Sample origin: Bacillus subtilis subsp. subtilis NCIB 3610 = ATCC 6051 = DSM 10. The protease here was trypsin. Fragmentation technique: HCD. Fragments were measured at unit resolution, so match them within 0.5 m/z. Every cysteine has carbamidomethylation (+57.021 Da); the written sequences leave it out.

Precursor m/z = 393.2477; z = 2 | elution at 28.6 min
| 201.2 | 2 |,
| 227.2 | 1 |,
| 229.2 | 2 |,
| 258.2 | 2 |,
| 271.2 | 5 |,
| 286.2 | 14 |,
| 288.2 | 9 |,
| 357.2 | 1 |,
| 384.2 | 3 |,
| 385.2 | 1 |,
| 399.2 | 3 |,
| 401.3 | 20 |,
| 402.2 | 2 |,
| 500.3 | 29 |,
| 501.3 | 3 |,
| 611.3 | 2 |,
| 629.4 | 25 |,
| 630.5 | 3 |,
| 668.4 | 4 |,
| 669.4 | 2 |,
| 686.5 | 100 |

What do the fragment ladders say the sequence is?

Precursor (2+) at m/z 393.2477: neutral mass 784.481 Da.

The y-ion series, read from the C-terminus, with a start of 19.018 (water plus a proton):
y2 288.2: +269.2 = a gap that fits L/I + R (order open)
y3 401.3: +113.1 = L/I
y4 500.3: +99.0 = V
y5 629.4: +129.1 = E
y6 686.5: +57.1 = G
Taking the last y ion from MH+ leaves 99.0 = V

b ions: N-terminus first, starting mass one proton (1.007):
b 286.2: +285.2 = a gap that fits E + R, or V + W (order open)
b 385.2: +99.0 = V
Beyond the last b ion, up to the whole peptide (MH+, less water): 382.3 = a gap of unknown composition

Putting the steps together: VGEVL(269.2 Da). This is not a full sequence. Read L as L or I.

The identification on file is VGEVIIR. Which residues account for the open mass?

269.2: IR, 269.185 by calculation
Whole peptide: calculated 784.481 Da, measured 784.481.

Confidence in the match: very strong
Labelled peaks:
- 258.2: a3
- 271.2: y2-17
- 286.2: b3
- 288.2: y2
- 385.2: b4
- 401.3: y3
- 402.2: y3 isotope
- 500.3: y4
- 501.3: y4 isotope
- 629.4: y5
- 630.5: y5 isotope
- 668.4: y6-18
- 686.5: y6